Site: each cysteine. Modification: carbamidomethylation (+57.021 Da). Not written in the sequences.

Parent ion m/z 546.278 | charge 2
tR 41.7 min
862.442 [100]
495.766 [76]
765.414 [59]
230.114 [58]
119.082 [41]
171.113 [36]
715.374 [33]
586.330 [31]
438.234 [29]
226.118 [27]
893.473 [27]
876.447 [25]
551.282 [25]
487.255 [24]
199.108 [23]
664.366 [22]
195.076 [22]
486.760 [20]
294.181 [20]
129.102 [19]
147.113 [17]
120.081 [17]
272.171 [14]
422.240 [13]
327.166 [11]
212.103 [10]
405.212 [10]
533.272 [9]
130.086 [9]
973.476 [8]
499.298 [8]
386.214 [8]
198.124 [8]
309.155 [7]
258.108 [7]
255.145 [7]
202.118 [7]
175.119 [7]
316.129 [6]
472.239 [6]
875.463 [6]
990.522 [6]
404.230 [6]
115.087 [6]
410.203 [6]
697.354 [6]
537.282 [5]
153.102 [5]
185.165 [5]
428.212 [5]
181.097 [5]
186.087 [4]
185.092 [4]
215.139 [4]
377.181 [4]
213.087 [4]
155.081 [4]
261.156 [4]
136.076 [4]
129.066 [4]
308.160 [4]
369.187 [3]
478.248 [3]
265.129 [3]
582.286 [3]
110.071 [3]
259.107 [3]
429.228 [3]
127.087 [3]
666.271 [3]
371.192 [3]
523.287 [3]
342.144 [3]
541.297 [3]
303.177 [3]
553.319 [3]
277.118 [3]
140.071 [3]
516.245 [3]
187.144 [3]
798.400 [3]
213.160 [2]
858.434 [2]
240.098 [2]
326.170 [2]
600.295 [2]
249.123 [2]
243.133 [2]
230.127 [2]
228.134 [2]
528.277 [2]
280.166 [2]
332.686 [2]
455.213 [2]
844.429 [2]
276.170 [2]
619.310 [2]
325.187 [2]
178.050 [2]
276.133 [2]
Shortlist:
1. TQFESLNPR [confident]
Chemical formula: C47H74N14O16
Theoretical neutral mass: 1090.5407 Da
Explained intensity: 29%
Taxon: Phaffia rhodozyma
Order not shown by the fragments: T1-Q2
Marked peaks: 175.119 y1, 272.171 y2, 386.214 y3, 499.298 y4, 586.330 y5, 715.374 y6, 862.442 y7, 230.114 b2, 377.181 b3, 255.145 y2-NH3, 369.187 y3-NH3, 844.429 y7-H2O, 973.476 y8-NH3, 212.103 b2-H2O, 213.087 b2-NH3, 202.118 a2, 325.187 internal-LNP, 120.081 imm(F)

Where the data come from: Sample origin: Phaffia rhodozyma. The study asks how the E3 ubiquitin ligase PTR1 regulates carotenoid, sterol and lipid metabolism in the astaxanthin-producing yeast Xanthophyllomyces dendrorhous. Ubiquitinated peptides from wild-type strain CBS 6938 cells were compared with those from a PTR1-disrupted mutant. The sample: strain: CBS 6938; genotype: wild type; material: cells; time: 12 h culture; extract: K-ε-GG ubiquitin remnant peptide enrichment. Proteolysis: trypsin. Instrument: Q Exactive HF-X, HCD.